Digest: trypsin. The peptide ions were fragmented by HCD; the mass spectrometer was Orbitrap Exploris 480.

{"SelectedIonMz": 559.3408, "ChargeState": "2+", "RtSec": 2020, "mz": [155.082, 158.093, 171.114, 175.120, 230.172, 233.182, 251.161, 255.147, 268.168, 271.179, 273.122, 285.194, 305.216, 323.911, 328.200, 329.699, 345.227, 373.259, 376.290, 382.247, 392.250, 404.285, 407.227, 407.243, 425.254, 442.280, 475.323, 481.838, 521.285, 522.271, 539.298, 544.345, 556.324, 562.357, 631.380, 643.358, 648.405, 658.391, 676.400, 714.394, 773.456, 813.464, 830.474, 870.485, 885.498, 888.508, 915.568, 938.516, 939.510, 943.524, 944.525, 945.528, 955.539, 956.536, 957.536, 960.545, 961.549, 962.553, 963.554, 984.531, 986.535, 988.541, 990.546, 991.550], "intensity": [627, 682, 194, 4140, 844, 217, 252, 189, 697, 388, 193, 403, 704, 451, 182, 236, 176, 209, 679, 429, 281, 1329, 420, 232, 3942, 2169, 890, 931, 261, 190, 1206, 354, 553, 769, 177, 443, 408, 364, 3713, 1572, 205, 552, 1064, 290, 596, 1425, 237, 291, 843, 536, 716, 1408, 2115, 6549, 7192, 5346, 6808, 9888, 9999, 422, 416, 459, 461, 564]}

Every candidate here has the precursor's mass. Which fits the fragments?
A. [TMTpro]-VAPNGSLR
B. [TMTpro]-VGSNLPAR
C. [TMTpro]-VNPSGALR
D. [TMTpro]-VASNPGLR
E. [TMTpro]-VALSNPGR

Selected: D, [TMTpro]-VASNPGLR. Matches among the b and y ions: 6 for A, 3 for B, 4 for C, 12 for D and 5 for E.

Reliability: firm
What each peak is:
- y1 +R, 175.120
- y3 +GL, 345.227
- y4 +P, 442.280
- y5 +N, 556.324
- y6 +S, 643.358
- y7 +A, 714.394
- b1 +[TMTpro]-V, 404.285
- b2 +A, 475.323
- b3 +S, 562.357
- b4 +N, 676.400
- b5 +P, 773.456
- b6 +G, 830.474
- y1-NH3, 158.093
- y2-NH3, 271.179
- y3-NH3, 328.200
- y4-NH3, 425.254
- y5-NH3, 539.298
- b3-H2O, 544.345
- b4-H2O, 658.391
- a1, 376.290
- a4, 648.405
- internal-PGL, 268.168
- internal-ASN, 273.122
- whole tag, 305.216